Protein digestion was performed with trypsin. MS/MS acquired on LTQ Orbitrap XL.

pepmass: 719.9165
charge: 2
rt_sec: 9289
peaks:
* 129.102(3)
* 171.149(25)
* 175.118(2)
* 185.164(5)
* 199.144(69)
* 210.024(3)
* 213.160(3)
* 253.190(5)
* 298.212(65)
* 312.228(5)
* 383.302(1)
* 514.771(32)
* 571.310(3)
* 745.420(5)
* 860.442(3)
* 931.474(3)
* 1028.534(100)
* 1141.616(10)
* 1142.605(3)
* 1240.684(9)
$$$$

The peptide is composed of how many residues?
The peptide has 13 residues.

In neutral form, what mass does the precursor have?
(m/z − 1.00728) × 2 = 1437.818 Da.

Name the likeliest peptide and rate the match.
VVVLPADLQETVR (almost certain)

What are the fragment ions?
ion	m/z
a2	171.149
y1	175.118
internal VL-CO	185.164
b2	199.144
internal VL	213.160
b3	298.212
internal VVL	312.228
y9^2	514.771
y10^2	571.310
y6	745.420
y7	860.442
y8	931.474
y9	1028.534
y10	1141.616
y11	1240.684

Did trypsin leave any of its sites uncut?
Zero.

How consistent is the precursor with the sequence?
Computed m/z 719.9168, giving -0.5 ppm error.